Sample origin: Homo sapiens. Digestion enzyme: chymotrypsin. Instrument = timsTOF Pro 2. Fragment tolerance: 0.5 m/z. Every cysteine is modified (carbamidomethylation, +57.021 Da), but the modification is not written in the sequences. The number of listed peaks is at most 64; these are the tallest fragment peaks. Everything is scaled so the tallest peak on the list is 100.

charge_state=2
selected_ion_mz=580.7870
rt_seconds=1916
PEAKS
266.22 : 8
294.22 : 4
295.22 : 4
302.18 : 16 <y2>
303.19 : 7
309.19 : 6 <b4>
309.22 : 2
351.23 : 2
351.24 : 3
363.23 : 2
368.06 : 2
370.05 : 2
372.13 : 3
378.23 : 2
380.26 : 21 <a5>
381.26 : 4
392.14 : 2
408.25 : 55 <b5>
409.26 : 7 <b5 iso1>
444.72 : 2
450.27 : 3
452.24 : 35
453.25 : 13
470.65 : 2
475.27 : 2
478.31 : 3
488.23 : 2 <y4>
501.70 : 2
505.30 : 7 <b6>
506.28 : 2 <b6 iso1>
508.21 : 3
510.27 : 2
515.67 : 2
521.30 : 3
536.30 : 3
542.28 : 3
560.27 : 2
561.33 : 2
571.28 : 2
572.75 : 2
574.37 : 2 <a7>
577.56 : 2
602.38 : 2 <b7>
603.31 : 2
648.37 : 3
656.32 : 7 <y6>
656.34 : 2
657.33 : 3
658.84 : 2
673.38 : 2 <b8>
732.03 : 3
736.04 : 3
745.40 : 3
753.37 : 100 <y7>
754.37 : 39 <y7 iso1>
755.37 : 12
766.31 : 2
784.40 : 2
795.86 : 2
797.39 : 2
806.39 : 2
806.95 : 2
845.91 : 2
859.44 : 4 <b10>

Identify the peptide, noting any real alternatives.
GGPPVPPAADPW
Estimated confidence: almost certain, 99%

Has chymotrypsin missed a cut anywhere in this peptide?
None were missed.